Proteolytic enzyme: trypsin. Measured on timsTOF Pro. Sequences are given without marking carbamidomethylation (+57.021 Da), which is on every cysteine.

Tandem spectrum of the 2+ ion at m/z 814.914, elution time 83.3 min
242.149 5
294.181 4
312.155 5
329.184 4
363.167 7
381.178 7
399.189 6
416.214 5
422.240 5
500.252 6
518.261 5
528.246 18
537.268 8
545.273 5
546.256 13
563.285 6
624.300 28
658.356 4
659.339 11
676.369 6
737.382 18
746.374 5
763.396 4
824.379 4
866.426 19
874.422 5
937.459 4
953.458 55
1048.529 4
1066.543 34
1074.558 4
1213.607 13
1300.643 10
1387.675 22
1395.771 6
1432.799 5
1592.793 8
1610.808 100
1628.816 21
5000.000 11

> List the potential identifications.
QISSFLSEISDQFK
Conf.: 0.99

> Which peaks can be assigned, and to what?
294.181 (y2) | 422.240 (y3) | 537.268 (y4) | 624.300 (y5) | 737.382 (y6) | 866.426 (y7) | 953.458 (y8) | 1066.543 (y9) | 1213.607 (y10) | 1300.643 (y11) | 1387.675 (y12) | 242.149 (b2) | 329.184 (b3) | 416.214 (b4) | 563.285 (b5) | 676.369 (b6) | 763.396 (b7) | 1048.529 (y9-18) | 312.155 (b3-17) | 399.189 (b4-17) | 545.273 (b5-18) | 546.256 (b5-17) | 658.356 (b6-18) | 659.339 (b6-17) | 746.374 (b7-17) | 1628.816 (precursor)

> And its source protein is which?
Coatomer subunit gamma (EDS130_LOCUS15192, A0A814HAJ5, Adineta ricciae), residues 369 to 382 (shared; other genes: 11).

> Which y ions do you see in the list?
y2, y3, y4, y5, y6, y7, y8, y9, y10, y11 and y12.

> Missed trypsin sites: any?
No missed cleavages.

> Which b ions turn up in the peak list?
b2, b3, b4, b5, b6 and b7.